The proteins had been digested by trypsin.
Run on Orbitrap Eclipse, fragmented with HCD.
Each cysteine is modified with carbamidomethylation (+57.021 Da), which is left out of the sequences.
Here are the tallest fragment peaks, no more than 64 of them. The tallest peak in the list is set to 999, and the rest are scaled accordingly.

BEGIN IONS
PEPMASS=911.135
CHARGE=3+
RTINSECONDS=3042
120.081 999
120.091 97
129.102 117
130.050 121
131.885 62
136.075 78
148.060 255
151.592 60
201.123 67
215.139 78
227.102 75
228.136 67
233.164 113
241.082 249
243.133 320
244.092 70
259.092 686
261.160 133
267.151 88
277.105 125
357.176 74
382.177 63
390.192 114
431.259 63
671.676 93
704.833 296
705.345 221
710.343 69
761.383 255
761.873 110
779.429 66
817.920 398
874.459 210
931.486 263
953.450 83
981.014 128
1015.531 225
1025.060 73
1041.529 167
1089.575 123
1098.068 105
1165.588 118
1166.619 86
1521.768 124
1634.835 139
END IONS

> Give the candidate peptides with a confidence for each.
ISKDEHQDLVQDILLNVSFFLEE (prob. 0.99)

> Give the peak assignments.
immonium F 120.081
y1-H2O 130.050
y1 148.060
b2 201.123
int(LE-CO) 215.139
int(VQ) 228.136
int(FL-CO) 233.164
int(LE) 243.133
int(QD) 244.092
y2-H2O 259.092
int(FL) 261.160
y2 277.105
int(QDL) 357.176
int(SFF) 382.177
y3 390.192
b12++ 704.833
b6 710.343
b13++ 761.383
b14++ 817.920
b15++ 874.459
b16++ 931.486
b8 953.450
b17++ 981.014
b18-H2O++ 1015.531
b19-NH3++ 1089.575
b19++ 1098.068
b10 1165.588
b13 1521.768
b14 1634.835

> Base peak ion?
Ion: immonium F. m/z: 120.081. Corresponds to the immonium ion of phenylalanine.

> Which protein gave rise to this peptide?
AFG2-interacting ribosome maturation factor (AIRIM, Q9NX04), residues 181 to 203.

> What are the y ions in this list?
y1, y2 and y3.

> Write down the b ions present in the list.
b2, b6, b8, b10, b12, b13, b14, b15, b16, b17 and b19.